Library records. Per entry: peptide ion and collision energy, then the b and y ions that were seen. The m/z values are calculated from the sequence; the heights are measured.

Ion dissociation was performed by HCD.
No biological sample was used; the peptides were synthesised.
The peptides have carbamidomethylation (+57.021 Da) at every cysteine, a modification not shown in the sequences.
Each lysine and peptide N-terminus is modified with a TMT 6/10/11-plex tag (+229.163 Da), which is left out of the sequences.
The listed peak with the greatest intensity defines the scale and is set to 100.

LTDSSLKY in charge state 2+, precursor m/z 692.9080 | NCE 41
343.2543 48 b(1)
444.3019 16 b(2)
539.3391 46 y(2)
559.3289 100 b(3)
602.3711 14 b(7)++
646.3609 26 b(4)
652.4232 20 y(3)
733.3929 59 b(5)
739.4551 16 y(4)
826.4872 54 y(5)
846.4770 27 b(6)
941.5141 17 y(6)
1042.5618 35 y(7)

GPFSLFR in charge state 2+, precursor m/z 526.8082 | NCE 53
175.1190 100 y(1)
287.1917 82 b(1)
322.1874 12 y(2)
384.2444 11 b(2)
435.2714 4 y(3)
522.3035 5 y(4)
531.3129 39 b(3)
618.3448 27 b(4)
669.3719 2 y(5)
766.4246 2 y(6)

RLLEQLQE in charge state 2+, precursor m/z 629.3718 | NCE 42
148.0604 9 y(1)
276.1190 6 y(2)
371.2447 73 b(4)++
386.2713 15 b(1)
435.2740 100 b(5)++
491.8160 18 b(6)++
499.3554 5 b(2)
555.8453 12 b(7)++
612.4395 5 b(3)
741.4821 41 b(4)
869.5406 37 b(5)
982.6247 6 b(6)

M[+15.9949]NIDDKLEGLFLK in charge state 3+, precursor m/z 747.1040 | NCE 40
376.2757 100 y(1)
377.2056 8 b(1)
489.3598 56 y(2)
491.2485 5 b(2)
596.3258 3 b(6)++
604.3326 2 b(3)
636.4282 56 y(3)
652.8679 1 b(7)++
703.4628 90 y(8)++
717.3892 4 b(8)++
719.3596 6 b(4)
745.8999 5 b(9)++
749.5123 15 y(4)
760.9763 44 y(9)++
802.4419 4 b(10)++
806.5338 61 y(5)
818.4897 13 y(10)++
834.3865 6 b(5)
875.0317 8 y(11)++
932.0532 18 y(12)++
935.5764 33 y(6)
1048.6604 18 y(7)
1405.9183 1 y(8)
1864.0291 7 b(12)